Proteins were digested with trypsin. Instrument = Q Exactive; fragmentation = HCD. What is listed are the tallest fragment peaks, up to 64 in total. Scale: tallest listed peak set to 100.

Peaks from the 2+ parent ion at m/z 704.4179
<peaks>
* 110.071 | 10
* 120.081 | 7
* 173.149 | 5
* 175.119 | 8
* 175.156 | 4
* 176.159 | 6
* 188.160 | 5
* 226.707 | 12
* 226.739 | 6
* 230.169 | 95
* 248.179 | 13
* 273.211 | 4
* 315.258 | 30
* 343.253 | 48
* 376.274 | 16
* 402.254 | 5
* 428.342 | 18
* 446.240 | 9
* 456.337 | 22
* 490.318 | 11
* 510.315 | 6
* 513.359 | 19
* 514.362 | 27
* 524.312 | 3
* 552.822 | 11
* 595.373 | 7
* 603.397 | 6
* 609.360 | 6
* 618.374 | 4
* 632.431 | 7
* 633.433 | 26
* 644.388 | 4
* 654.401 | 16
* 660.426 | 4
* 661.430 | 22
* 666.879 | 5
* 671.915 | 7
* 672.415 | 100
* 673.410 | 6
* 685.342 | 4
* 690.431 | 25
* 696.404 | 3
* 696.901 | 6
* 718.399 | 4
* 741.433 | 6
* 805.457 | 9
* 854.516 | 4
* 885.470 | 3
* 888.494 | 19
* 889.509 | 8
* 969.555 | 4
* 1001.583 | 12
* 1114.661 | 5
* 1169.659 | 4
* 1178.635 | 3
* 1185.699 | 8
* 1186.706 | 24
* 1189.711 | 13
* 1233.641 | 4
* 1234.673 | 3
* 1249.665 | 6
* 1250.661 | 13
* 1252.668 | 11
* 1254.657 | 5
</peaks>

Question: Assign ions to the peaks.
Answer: {"672.415": "y4-H2O", "230.169": "tag ion", "343.253": "b1", "315.258": "a1", "690.431": "y4", "456.337": "b2", "888.494": "y6-CH4SO", "428.342": "a2", "376.274": "y1", "654.401": "b4-CH4SO", "1001.583": "y7-CH4SO", "490.318": "y2", "889.509": "y6-CH4SO isotope", "673.410": "y4-NH3", "741.433": "b5-CH4SO", "854.516": "b6-CH4SO", "718.399": "b4"}

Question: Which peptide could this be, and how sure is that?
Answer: (+229.16)-LIM(+15.99)DSINK(+229.16)
Est. probability: 0.99

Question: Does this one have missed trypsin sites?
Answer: None present.